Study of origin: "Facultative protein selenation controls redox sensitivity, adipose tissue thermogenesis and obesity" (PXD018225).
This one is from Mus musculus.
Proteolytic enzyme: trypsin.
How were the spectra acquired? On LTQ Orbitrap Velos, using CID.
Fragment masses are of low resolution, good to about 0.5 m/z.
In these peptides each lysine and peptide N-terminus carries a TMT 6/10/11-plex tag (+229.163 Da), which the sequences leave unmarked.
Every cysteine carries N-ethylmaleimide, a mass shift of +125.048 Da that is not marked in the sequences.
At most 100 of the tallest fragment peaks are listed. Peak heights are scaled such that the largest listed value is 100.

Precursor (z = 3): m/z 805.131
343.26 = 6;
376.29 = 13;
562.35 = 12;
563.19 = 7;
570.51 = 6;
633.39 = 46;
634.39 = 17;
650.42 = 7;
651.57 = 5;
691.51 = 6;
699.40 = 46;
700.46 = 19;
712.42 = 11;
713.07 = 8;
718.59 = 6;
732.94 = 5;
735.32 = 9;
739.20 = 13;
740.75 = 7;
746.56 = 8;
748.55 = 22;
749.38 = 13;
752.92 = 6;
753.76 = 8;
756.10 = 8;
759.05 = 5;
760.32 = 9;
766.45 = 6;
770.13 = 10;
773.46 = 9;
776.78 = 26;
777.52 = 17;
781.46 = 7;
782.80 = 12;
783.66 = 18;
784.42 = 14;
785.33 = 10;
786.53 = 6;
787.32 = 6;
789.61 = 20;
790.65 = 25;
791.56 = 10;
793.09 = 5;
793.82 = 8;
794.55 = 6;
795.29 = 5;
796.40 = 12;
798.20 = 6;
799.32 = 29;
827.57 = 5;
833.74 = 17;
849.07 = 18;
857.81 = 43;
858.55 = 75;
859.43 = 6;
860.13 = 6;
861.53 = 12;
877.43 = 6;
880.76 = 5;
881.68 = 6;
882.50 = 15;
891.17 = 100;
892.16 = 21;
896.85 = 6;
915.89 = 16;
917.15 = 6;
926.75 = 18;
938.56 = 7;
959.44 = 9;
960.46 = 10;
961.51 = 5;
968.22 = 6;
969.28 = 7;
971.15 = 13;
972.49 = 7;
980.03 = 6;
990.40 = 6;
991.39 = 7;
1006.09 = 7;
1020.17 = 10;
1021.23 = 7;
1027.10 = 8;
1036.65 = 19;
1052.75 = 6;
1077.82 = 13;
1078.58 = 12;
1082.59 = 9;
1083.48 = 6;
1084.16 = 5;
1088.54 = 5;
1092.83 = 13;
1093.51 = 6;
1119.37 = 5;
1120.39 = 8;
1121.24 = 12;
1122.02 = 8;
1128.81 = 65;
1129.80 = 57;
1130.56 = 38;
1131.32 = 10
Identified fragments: 343.26 [b(1)], 376.29 [y(1)], 562.35 [y(2)], 633.39 [y(3)], 634.39 [y(3) 13C], 699.40 [b(4)], 700.46 [b(4) 13C], 712.42 [b(8)++], 739.20 [y(8)++], 748.55 [y(4)], 749.38 [y(4) 13C], 789.61 [y(9)++], 799.32 [p-H2O+++], 833.74 [b(10)++], 857.81 [y(10)++], 861.53 [y(5)], 891.17 [b(11)++], 915.89 [y(11)++], 926.75 [b(12)++], 972.49 [y(6)-H2O], 990.40 [y(6)]
Suggested sequence: LLQDHTKEELDAWK
How sure: 0.99
Modified residues: only the fixed ones
Chemical formula: C101[13C]12H180N23[15N]3O31
Calculated monoisotopic mass: 2412.3621 Da
Share of listed intensity explained: 35%
Cleavages seen: 11 of 13
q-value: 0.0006
Order not shown by the fragments: L2-Q3, K7-E8